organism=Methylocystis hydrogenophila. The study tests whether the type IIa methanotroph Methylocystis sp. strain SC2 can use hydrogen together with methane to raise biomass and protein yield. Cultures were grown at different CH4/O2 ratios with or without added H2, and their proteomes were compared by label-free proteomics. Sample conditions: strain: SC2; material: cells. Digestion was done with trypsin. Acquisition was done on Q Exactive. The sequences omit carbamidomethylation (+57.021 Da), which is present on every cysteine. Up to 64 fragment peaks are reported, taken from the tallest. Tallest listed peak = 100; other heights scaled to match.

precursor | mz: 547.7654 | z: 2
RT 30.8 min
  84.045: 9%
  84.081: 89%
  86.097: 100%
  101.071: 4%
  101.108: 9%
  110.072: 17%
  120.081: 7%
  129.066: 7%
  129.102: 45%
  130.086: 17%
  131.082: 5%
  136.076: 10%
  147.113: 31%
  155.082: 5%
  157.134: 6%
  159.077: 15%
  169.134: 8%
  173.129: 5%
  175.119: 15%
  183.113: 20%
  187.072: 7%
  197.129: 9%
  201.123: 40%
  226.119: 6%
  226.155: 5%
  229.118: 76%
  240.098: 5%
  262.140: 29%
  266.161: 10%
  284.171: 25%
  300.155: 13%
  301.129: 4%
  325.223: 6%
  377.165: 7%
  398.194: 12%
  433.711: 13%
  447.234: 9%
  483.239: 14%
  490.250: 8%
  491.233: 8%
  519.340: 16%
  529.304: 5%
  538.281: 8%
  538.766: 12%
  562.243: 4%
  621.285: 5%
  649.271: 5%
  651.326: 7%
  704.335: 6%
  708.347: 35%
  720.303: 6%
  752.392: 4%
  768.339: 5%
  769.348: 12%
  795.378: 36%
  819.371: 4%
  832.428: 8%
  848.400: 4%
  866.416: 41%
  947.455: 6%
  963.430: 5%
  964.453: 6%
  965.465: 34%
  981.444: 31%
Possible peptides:
* LDASGGFYHK (50%)
* LDSAGGFYHK (20%)
The peaks leave doubt about the order of one residue pair.
Precursor neutral mass: 1093.516 Da
Fragment ions (top candidate): 86.10 L/I immonium, 84.08 K-NH3 immonium, 229.12 b2, 129.10 y1-H2O, 866.42 y8, 201.12 a2, 795.38 y7, 708.35 y6, 981.44 y9, 147.11 y1, 284.17 y2, 110.07 H immonium, 130.09 y1-NH3, 159.08 internal-AS, 433.71 y8^2, 300.16 b3, 398.19 y7^2, 538.77 precursor-H2O^2, 136.08 Y immonium, 266.16 y2-H2O, 447.23 y3, 101.11 K immonium, 651.33 y5, 120.08 F immonium, 187.07 internal-DA, 963.43 y9-H2O, 131.08 internal-AS-CO, 848.40 y8-H2O, 301.13 internal-YH